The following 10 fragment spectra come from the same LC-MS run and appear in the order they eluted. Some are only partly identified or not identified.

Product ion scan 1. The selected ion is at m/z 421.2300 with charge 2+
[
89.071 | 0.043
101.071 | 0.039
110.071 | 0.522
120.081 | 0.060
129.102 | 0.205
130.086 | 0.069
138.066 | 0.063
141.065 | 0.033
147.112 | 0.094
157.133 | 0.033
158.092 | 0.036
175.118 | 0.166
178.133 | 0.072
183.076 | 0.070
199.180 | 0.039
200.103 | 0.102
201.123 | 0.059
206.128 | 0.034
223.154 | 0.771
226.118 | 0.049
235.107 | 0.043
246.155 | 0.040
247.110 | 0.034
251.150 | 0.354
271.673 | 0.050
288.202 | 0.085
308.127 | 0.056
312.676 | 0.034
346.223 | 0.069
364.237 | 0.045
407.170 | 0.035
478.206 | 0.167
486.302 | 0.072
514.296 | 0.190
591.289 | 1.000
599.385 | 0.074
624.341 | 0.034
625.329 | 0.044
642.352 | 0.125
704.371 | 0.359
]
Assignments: 175.118 (y1), 288.202 (y2), 514.296 (y4), 642.352 (y5), 200.103 (b2), 158.092 (y1-NH3), 624.341 (y5-H2O), 625.329 (y5-NH3), 312.676 (y5-H2O 2+), 183.076 (b2-NH3), 101.071 (immonium Q)
Call: AQQPELR
Match confidence: 70%

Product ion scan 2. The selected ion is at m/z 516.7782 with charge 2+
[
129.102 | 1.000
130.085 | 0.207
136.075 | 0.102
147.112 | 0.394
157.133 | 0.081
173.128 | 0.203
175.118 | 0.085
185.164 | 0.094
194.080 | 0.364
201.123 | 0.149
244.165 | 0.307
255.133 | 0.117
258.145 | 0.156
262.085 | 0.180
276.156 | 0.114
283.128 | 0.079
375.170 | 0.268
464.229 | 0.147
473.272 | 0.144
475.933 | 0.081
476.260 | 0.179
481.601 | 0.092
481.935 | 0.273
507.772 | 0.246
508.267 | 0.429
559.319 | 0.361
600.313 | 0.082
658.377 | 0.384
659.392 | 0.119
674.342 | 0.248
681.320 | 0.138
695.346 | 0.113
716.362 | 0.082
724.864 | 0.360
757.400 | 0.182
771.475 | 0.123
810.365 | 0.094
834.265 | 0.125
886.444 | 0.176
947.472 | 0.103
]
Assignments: 147.112 (y1), 559.319 (y5), 771.475 (y7), 262.085 (b2), 375.170 (b3), 886.444 (b8), 129.102 (y1-H2O), 130.085 (y1-NH3), 507.772 (precursor-H2O 2+), 508.267 (precursor-NH3 2+)
Call: M[+15.9949]NIVGQQVK
Match confidence: 60%

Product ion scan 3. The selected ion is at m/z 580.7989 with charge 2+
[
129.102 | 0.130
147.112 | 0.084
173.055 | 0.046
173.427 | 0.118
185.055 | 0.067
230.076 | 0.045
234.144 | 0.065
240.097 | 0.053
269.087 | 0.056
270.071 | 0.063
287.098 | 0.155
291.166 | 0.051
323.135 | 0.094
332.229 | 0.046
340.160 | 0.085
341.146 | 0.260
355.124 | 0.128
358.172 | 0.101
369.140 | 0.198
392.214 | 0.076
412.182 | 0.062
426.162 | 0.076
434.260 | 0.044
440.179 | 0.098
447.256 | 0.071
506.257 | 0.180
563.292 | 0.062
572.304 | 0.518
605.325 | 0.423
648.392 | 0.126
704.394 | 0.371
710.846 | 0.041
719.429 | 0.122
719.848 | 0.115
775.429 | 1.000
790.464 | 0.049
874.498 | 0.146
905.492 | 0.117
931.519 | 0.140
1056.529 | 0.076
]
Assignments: 147.112 (y1), 291.166 (y3), 931.519 (y9), 230.076 (b3), 129.102 (y1-H2O)
Call: GGDQAVVKDSGK
Match confidence: 25%
Could also be: GGDQVAVKDSGK - 5%
The peaks leave doubt about the order of one residue pair.

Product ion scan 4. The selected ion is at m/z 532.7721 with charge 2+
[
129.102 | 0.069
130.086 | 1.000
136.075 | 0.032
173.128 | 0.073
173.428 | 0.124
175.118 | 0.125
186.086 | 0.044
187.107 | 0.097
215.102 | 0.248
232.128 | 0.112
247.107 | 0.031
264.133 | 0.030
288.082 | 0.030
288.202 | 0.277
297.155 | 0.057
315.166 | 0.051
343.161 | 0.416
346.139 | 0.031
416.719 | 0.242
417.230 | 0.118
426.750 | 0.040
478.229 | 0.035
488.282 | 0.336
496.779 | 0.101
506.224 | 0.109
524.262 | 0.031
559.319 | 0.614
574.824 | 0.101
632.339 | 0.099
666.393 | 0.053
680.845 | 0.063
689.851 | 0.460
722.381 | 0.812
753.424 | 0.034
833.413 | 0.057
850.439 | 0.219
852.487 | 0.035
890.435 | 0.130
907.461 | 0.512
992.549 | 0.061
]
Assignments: 175.118 (y1), 288.202 (y2), 488.282 (y4), 559.319 (y5), 722.381 (y6), 343.161 (b4), 506.224 (b5), 315.166 (a4), 478.229 (a5), 524.262 (precursor-NH3 2+), 136.075 (immonium Y)
Call: AAEAYAEALR
Match confidence: 30%
Could also be: AAEAAYEALR - 20%
The peaks leave doubt about the order of one residue pair.

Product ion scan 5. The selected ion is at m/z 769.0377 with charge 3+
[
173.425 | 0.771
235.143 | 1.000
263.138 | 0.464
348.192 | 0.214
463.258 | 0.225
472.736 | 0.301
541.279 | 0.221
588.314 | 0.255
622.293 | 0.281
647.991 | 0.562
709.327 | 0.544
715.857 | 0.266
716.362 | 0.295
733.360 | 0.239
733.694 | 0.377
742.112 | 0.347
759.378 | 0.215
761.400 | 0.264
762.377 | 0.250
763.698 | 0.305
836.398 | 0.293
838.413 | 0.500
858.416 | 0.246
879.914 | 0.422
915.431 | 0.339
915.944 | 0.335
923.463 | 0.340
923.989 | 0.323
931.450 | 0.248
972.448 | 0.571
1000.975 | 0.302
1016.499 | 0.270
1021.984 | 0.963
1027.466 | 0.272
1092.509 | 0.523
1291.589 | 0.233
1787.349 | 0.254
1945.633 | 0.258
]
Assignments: 472.736 (y8 2+), 836.398 (y15 2+), 879.914 (y16 2+), 915.431 (y17 2+), 972.448 (y18 2+), 1021.984 (y19 2+), 263.138 (b2), 235.143 (a2)
Call: YVVNASGVHADTFHNMVSQTK
Match confidence: 90%
Modifications: none; Elemental formula: C100H153N29O32S; Precursor mass error: -1.9 ppm; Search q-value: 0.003

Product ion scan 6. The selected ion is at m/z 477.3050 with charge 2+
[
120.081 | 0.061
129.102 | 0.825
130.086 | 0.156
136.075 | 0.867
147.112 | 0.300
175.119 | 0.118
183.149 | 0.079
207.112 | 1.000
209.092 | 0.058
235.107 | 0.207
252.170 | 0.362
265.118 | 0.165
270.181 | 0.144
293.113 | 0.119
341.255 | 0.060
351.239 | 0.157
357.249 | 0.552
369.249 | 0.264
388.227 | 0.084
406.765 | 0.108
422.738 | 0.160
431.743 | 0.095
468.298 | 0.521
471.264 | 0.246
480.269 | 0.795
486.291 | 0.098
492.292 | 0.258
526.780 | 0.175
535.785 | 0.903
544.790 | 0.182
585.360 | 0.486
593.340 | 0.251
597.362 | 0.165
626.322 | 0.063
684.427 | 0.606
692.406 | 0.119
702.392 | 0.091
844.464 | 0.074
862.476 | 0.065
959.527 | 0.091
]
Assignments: 147.112 (y1), 585.360 (y5), 369.249 (b4), 129.102 (y1-H2O), 130.086 (y1-NH3), 351.239 (b4-H2O), 341.255 (a4), 468.298 (precursor-H2O 2+)
Call: IAIALLPDK
Match confidence: 25%

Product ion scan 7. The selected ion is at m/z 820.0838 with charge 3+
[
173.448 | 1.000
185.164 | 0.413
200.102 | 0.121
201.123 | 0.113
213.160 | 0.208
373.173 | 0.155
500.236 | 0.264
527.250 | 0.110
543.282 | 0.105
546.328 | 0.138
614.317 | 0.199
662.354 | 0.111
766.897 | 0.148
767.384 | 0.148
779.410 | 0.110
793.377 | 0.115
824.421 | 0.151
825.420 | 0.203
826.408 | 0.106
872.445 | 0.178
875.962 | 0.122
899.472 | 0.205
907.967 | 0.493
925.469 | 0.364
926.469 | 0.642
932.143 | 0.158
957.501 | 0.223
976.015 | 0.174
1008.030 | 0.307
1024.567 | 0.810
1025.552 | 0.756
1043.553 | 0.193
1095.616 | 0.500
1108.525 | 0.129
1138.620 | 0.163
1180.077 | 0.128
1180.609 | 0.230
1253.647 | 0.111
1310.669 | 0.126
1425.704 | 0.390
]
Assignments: 1180.609 (y11), 872.445 (y16 2+), 907.967 (y17 2+), 957.501 (y18 2+), 1008.030 (y19 2+), 1043.553 (y20 2+), 1180.077 (y23 2+), 373.173 (b4), 201.123 (y4-NH3 2+), 875.962 (y17-CH4SO 2+), 527.250 (b6-H2O)
Call: VGDTATVAYEGTLTDKSIM[+15.9949]ATGLK
Match confidence: 90%
Modifications: oxidation on M19; Elemental formula: C105H176N26O39S; Precursor mass error: -0.5 ppm; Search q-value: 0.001

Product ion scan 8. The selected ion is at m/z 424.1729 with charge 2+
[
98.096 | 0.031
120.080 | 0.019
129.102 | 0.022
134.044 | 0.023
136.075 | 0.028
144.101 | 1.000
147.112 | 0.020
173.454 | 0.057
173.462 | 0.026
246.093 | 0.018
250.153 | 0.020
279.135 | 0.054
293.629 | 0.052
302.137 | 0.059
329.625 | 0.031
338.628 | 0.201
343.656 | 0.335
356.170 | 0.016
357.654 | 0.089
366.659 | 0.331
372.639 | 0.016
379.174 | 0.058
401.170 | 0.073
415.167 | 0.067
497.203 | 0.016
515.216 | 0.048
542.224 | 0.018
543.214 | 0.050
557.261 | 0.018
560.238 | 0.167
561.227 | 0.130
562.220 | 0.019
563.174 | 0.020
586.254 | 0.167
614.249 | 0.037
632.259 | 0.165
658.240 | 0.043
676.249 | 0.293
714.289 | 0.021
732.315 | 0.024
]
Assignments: no assignments
Call: none found

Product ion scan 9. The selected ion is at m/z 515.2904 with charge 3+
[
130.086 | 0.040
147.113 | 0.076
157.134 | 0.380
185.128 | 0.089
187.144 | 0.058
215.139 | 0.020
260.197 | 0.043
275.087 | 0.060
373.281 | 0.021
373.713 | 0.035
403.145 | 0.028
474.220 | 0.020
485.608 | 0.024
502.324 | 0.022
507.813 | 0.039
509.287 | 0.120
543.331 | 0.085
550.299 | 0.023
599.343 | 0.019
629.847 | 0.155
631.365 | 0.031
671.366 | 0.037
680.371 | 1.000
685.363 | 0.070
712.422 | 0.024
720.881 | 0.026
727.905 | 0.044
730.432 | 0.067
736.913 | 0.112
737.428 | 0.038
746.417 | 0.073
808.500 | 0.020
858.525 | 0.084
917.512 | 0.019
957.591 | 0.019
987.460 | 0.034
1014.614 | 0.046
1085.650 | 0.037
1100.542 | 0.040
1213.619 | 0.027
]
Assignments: 147.113 (y1), 260.197 (y2), 373.281 (y3), 187.144 (y3 2+), 1014.614 (y8), 507.813 (y8 2+), 680.371 (y11 2+), 736.913 (y12 2+), 185.128 (b2), 1100.542 (b9), 130.086 (y1-NH3), 671.366 (y11-H2O 2+), 727.905 (y12-H2O 2+), 157.134 (a2), 509.287 (precursor-H2O 3+)
Call: ALAIC[+58.0055]REREALLK
Match confidence: 70%

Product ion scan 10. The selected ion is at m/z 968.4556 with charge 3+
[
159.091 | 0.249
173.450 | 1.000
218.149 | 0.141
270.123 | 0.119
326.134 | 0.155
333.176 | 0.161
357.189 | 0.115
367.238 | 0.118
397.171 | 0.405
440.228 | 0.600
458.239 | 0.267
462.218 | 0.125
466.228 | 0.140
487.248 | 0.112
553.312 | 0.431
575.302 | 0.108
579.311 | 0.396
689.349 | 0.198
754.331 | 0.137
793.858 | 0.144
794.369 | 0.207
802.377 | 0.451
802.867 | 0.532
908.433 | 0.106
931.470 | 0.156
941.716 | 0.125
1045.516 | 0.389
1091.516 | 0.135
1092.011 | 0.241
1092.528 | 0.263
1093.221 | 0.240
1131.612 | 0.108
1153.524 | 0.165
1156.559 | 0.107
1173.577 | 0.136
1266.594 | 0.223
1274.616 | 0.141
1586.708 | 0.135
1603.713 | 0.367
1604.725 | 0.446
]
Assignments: no assignments
Call: no confident match

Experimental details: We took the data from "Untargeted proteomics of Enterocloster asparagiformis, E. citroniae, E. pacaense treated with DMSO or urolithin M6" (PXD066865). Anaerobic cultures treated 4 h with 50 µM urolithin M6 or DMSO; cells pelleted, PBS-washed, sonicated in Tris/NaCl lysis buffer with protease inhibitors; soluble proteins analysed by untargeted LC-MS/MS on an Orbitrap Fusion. Experimental condition: material: cell lysate; treatment: vehicle (DMSO); time: 4 h. The digesting enzyme was trypsin. MS used: Orbitrap Fusion.